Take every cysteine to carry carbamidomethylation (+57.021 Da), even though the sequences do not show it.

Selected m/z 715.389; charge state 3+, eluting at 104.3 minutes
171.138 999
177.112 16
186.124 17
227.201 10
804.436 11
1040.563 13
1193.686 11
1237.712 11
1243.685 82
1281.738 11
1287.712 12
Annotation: 186.124 a2, 1040.563 y10, 804.436 y8
Sequence: NVATYITDLLHVFGAISGPR
ID confidence: tentative
Could also be: none

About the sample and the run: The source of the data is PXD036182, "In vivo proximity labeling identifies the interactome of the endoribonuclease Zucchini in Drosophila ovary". This one is from Drosophila melanogaster. Recorded for this sample: material: ovary; genotype: transgenic Zucchini-TurboID; treatment: bait: Zucchini-TurboID; extract: streptavidin-enriched biotinylated peptides. Enzymatic digestion was performed using trypsin. Data were collected with HCD fragmentation on Orbitrap Eclipse.